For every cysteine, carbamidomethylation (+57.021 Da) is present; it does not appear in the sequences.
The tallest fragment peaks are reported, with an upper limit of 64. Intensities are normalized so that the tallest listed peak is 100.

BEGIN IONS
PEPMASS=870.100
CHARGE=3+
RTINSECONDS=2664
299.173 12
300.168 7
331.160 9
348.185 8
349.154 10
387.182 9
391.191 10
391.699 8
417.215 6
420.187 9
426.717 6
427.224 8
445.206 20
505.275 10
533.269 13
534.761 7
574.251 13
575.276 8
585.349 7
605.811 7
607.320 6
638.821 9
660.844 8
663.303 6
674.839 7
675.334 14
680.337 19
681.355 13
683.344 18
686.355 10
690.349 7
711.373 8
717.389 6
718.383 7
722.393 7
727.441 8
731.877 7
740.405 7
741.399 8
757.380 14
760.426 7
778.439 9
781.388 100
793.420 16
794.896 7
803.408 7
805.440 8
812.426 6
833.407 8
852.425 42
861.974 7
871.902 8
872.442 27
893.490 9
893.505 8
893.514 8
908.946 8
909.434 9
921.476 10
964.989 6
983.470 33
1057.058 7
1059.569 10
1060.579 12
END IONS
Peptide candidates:
* GYQALFLQGGASTAFLMAPYNLM(ox)K (fairly high)
PTMs: oxidation on M23; Molecular formula: C120H182N28O33S2; Explained intensity: 41%; Backbone bonds with an ion: 9 of 23; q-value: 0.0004; Protein match: Phosphoserine aminotransferase (serC, A0A444VUA8); Residues: 66-89; Precursor neutral mass: 2607.278 Da
Fragment annotation: 331.160: ASTA internal; 349.154: b3; 420.187: b4; 426.717: y7++; 505.275: a5; 533.269: b5; 663.303: b6-NH3; 680.337: b6; 717.389: y6-CH4SO; 781.388: y6; 793.420: b7; 852.425: y7; 893.490: a8; 921.476: b8; 964.989: y18++; 983.470: y8

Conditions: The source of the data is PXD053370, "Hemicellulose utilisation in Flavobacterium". Source species: Flavobacterium sp. F52. Conditions of this sample: material: whole cells; medium: minimal A medium with glucose. enzyme=trypsin. For these measurements the instrument was Orbitrap Fusion.